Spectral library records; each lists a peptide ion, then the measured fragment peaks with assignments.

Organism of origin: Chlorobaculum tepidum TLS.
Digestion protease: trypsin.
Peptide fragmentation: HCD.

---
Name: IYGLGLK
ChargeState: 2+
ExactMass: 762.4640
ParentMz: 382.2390
mzs: [181.097, 183.149, 197.128, 209.092, 209.103, 215.139, 217.097, 221.092, 225.123, 228.134, 239.175, 242.187, 249.160, 253.093, 253.117, 260.197, 287.750, 289.155, 296.198, 309.185, 313.223, 317.218, 334.176, 341.219, 344.197, 346.176, 347.229, 354.213, 363.202, 372.192, 391.198, 402.239, 430.302, 452.288, 459.261, 470.233, 476.287, 487.324, 494.298, 504.281, 538.894, 552.278, 612.615, 650.387, 665.359]
intensities: [17, 5, 15, 7, 5, 4, 3, 12, 31, 69, 7, 7, 58, 5, 4, 36, 4, 15, 4, 5, 31, 67, 4, 8, 4, 6, 15, 4, 8, 5, 22, 10, 20, 9, 8, 4, 25, 83, 19, 6, 4, 5, 4, 100, 7]
ann: [null, null, null, null, null, null, null, "int(YG)", null, "int(GLG)", null, "y2-H2O", "a2", null, null, "y2", null, null, null, null, null, "y3", "b3", "int(GLGL)", null, null, null, null, null, null, "int(YGLG)", null, "y4", null, null, null, "a5", "y5", null, "b5", null, null, null, "y6", null]
Confidence: near certain, 99%

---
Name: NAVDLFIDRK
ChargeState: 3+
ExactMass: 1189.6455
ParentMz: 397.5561
mzs: [181.133, 183.112, 183.149, 185.165, 186.087, 187.107, 198.124, 201.123, 209.128, 211.144, 212.103, 215.102, 223.107, 226.118, 229.118, 233.164, 235.107, 240.135, 251.102, 251.151, 255.109, 261.159, 266.166, 270.108, 271.176, 272.136, 278.113, 283.139, 284.124, 285.156, 286.140, 286.187, 288.202, 290.145, 301.151, 303.214, 313.151, 327.130, 334.185, 339.700, 366.129, 376.186, 391.198, 400.181, 401.214, 403.230, 418.241, 451.219, 453.756, 479.213, 513.316, 514.302, 518.308, 531.326, 550.298, 582.307, 631.393, 661.368, 663.381, 678.393, 695.391, 778.406, 791.475, 906.504]
intensities: [6, 12, 15, 13, 11, 10, 6, 89, 6, 7, 24, 14, 49, 12, 26, 34, 16, 10, 20, 6, 6, 12, 11, 20, 8, 6, 10, 10, 25, 10, 11, 15, 17, 30, 7, 48, 12, 23, 7, 26, 20, 9, 10, 6, 7, 27, 71, 8, 9, 12, 9, 8, 21, 96, 33, 8, 9, 6, 7, 100, 7, 7, 18, 22]
ann: [null, null, null, null, "b2", null, null, null, null, null, null, null, null, null, null, null, null, null, null, null, null, null, "y4++", null, null, null, null, null, null, "b3", "int(AVD)", "y2-NH3", null, null, null, "y2", null, null, null, "y5++", null, "int(DLF)", null, "b4", "y3-NH3", null, "y3", null, "y7++", null, "y4-H2O", "y4-NH3", null, "y4", null, null, null, "y5-NH3", null, "y5", null, null, "y6", "y7"]
Confidence: near certain, 99%

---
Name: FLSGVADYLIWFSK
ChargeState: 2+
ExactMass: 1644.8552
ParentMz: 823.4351
mzs: [197.128, 199.108, 200.103, 201.124, 213.087, 216.134, 226.118, 233.165, 234.145, 242.150, 244.129, 258.145, 261.159, 277.154, 279.098, 287.212, 300.171, 306.160, 315.207, 348.191, 350.134, 352.164, 358.144, 363.204, 381.213, 387.203, 391.199, 391.235, 392.181, 405.214, 412.182, 431.193, 441.179, 459.190, 463.219, 466.266, 476.285, 567.293, 572.376, 575.247, 576.304, 578.263, 593.256, 604.319, 619.307, 649.342, 678.343, 680.376, 706.341, 757.460, 759.467, 762.384, 775.385, 790.397, 793.459, 798.544, 819.421, 904.433, 932.442, 956.521, 1071.552, 1142.587, 1298.673, 1385.711]
intensities: [6, 7, 7, 10, 6, 13, 5, 100, 27, 6, 16, 7, 29, 6, 6, 9, 6, 6, 7, 6, 15, 6, 12, 6, 27, 9, 5, 10, 10, 6, 7, 5, 7, 8, 16, 11, 7, 51, 6, 7, 10, 6, 9, 7, 5, 11, 5, 18, 13, 7, 20, 10, 6, 6, 15, 6, 5, 5, 9, 9, 15, 29, 7, 21]
ann: [null, null, null, "int(LS)", null, "y2-H2O", "int(SGV-H2O)", "a2", "y2", null, "int(SGV)", "int(LSG)", "b2", "int(YL)", "int(DY)", null, "int(IW)", null, null, "b3", "int(ADY)", null, null, "y3-H2O", "y3", "b4-H2O", null, null, "int(DYL)", "b4", null, null, null, null, "int(ADYL)", null, null, "y4", null, null, null, null, null, null, null, null, null, "y5", null, null, null, null, null, null, "y6", null, null, null, null, "y7", "y8", "y9", "y11", "y12"]
Confidence: near certain, 99%

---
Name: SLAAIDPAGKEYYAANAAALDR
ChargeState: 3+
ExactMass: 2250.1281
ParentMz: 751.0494
mzs: [186.087, 186.123, 201.106, 201.123, 212.103, 215.139, 226.119, 229.100, 245.095, 254.150, 257.125, 272.160, 325.187, 327.165, 343.197, 354.213, 358.144, 358.178, 368.157, 371.193, 386.167, 474.266, 483.258, 545.305, 598.281, 616.341, 629.298, 629.801, 646.321, 730.386, 801.414, 802.390, 809.379, 810.381, 831.470, 832.910, 840.919, 872.459, 880.422, 898.938, 900.459, 944.553, 945.555, 957.451, 990.499, 1002.316, 1015.589, 1016.591, 1026.509, 1029.502, 1030.506, 1035.524, 1053.557, 1060.542, 1115.662, 1143.550, 1161.541, 1198.583, 1216.619, 1256.636, 1258.598, 1327.627, 1512.748, 1513.751]
intensities: [12, 17, 17, 92, 16, 24, 11, 18, 16, 12, 24, 100, 17, 12, 42, 19, 23, 12, 16, 14, 13, 20, 11, 45, 14, 37, 12, 28, 20, 58, 58, 22, 20, 24, 41, 17, 61, 58, 20, 14, 17, 25, 44, 19, 13, 15, 37, 99, 18, 23, 39, 40, 23, 12, 36, 19, 31, 44, 20, 30, 47, 40, 12, 17]
ann: ["int(AN)", "int(GK)", null, "b2", null, null, "int(PAG)", null, null, "b3-H2O", "int(AAN)", "b3", "b4-H2O", null, "b4", "int(PAGK)", null, null, null, "int(AAID)", null, "y4", "int(PAGKE)", "y5", null, "y6", null, null, "int(PAGKEY)", "y7", "y8", null, null, null, null, null, "y16++", "y9", null, null, null, null, null, null, "y19++", null, null, null, null, null, "b21-NH3++", "y10", "b11", null, null, null, null, "y11", "b12", null, null, "y12", "y14", "y14 isotope"]
Confidence: near certain, 99%